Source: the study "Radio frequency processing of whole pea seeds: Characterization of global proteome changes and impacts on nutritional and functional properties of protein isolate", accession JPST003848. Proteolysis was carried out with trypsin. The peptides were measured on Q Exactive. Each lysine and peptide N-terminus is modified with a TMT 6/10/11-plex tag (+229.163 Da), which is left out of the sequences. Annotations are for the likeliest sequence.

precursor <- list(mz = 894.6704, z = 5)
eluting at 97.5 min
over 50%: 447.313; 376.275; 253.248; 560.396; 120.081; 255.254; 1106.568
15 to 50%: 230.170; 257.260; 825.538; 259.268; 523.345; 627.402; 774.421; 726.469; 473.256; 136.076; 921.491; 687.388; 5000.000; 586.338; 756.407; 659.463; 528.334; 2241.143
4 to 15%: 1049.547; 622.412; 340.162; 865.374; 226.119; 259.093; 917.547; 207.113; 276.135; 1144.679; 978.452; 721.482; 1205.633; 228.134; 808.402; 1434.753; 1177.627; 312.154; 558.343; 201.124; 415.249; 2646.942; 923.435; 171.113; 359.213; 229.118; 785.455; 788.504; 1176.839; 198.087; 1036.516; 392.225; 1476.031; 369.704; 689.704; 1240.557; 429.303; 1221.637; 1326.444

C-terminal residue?
Lysine, written K.

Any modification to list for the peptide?
No, none.

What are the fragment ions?
376.275 = y1, 447.313 = y2, 560.396 = y3, 659.463 = y4, 788.504 = y5, 917.547 = y6, 1144.679 = y9, 359.213 = b1, 473.256 = b2, 586.338 = b3, 687.388 = b4, 774.421 = b5, 921.491 = b6, 1049.547 = b7, 1106.568 = b8, 1205.633 = b9, 2241.143 = b16, 1177.627 = b17 2+, 429.303 = y2-H2O, 756.407 = b5-H2O, 558.343 = a3, 171.113 = internal GI, 201.124 = internal LS, 228.134 = internal NI, 229.118 = internal LD, 259.093 = internal EE, 276.135 = internal FQ, 120.081 = immonium F, 136.076 = immonium Y, 230.170 = tag ion

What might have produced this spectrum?
ENITSFQGVLDGKYDDLSEQSFYMVGGIEEVIAK
Certainty: 99%
Next best: none

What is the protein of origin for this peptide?
ATP synthase subunit beta (KIW84_065960, A0A9D4WEE2, Pisum sativum), residues 527 to 560 (shared; other genes: 1).

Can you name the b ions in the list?
b1, b2, b3, b4, b5, b6, b7, b8, b9, b16 and b17.

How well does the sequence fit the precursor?
Calc. m/z 894.6666, error +4.2 ppm.

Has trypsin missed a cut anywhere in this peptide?
1 missed: after K13.